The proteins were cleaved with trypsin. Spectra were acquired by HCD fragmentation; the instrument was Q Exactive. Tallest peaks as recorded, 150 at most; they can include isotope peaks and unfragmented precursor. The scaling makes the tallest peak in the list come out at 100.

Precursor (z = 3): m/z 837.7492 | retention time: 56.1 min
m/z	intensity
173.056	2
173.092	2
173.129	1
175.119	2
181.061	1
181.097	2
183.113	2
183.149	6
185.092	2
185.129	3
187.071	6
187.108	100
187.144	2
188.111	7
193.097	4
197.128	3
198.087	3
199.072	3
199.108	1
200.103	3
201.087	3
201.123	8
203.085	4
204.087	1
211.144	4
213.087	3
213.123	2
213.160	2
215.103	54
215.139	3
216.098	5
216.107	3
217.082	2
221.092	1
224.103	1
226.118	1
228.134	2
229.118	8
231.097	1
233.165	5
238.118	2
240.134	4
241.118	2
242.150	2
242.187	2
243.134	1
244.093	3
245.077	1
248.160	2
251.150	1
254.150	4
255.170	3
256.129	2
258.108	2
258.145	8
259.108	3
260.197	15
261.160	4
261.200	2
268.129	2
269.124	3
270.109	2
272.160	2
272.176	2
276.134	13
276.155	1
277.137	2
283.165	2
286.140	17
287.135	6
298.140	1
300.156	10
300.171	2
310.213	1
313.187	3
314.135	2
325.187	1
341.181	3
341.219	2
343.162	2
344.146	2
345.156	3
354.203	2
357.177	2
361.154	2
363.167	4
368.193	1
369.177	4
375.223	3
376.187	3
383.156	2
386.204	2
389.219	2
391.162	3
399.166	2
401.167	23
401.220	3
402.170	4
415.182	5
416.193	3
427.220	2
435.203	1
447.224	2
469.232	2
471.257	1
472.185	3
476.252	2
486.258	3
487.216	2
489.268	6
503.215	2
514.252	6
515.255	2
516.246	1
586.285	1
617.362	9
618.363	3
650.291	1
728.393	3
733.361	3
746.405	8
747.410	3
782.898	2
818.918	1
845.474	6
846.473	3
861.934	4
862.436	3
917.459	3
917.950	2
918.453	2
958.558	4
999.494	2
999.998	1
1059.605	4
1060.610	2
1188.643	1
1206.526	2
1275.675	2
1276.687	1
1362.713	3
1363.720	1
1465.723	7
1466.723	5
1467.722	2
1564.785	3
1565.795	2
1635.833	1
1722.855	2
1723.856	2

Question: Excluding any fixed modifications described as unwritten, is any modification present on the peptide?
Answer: No modification to report.

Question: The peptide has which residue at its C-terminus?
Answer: K (lysine).

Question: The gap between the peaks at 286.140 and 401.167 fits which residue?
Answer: Gap: 115.027 | Match: aspartate (D) | Residue mass: 115.027

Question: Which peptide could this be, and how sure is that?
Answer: DVADLFQSAVCSSETLVEKNDLK, 0.99

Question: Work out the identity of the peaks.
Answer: internal AD (187.071), a2 (187.108), internal TL-CO (187.144), a2 M+1 (188.111), internal TL-H2O (197.128), internal QS-H2O (198.087), internal SE-H2O (199.072), internal DL-CO (201.123), internal VC (203.085), internal VC M+1 (204.087), internal ET-H2O (213.087), internal LV (213.160), b2 (215.103), internal TL (215.139), internal QS (216.098), b2 M+1 (216.107), internal SE (217.082), internal DL (229.118), internal ET (231.097), internal LF-CO (233.165), y2-H2O (242.187), a3 (258.145), y2 (260.197), internal LF (261.160), y2 M+1 (261.200), b3-H2O (268.129), internal QSA-H2O (269.124), internal FQ (276.134), internal FQ M+1 (277.137), b3 (286.140), internal QSA (287.135), internal ADL (300.156), internal NDL (343.162), internal FQS-H2O (345.156), internal SAVC (361.154), internal FQS (363.167), y3 (375.223), internal DLF (376.187), b4-H2O (383.156), internal QSAV (386.204), internal LFQ (389.219), b4 (401.167), b4 M+1 (402.170), internal ADLF (447.224), y4-H2O (471.257), internal LFQS (476.252), a5 (486.258), internal EKND (487.216), y4 (489.268), b5 (514.252), b5 M+1 (515.255), y5 (617.362), y5 M+1 (618.363), y6-H2O (728.393), y13²⁺ (733.361), y6 (746.405), y6 M+1 (747.410), y14²⁺ (782.898), y7 (845.474), y7 M+1 (846.473), y16²⁺ (861.934), y16²⁺ M+1 (862.436), y8 (958.558), y18²⁺ (999.494), y18²⁺ M+1 (999.998), y9 (1059.605), y9 M+1 (1060.610), y10 (1188.643), y11 (1275.675), y11 M+1 (1276.687), y12 (1362.713), y12 M+1 (1363.720), y13 (1465.723), y13 M+1 (1466.723), y13 M+2 (1467.722), y14 (1564.785), y14 M+1 (1565.795), y15 (1635.833), y16 (1722.855), y16 M+1 (1723.856)

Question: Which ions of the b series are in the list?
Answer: b2, b3, b4 and b5.

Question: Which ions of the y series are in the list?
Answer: y2, y3, y4, y5, y6, y7, y8, y9, y10, y11, y12, y13, y14, y15, y16 and y18.

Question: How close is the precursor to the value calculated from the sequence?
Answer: m/z (calc) = 837.7476; error = +1.9 ppm.

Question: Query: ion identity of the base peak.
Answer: Identity of m/z 187.108: a2 - the first 2 residues (DV), charge 1+, minus CO.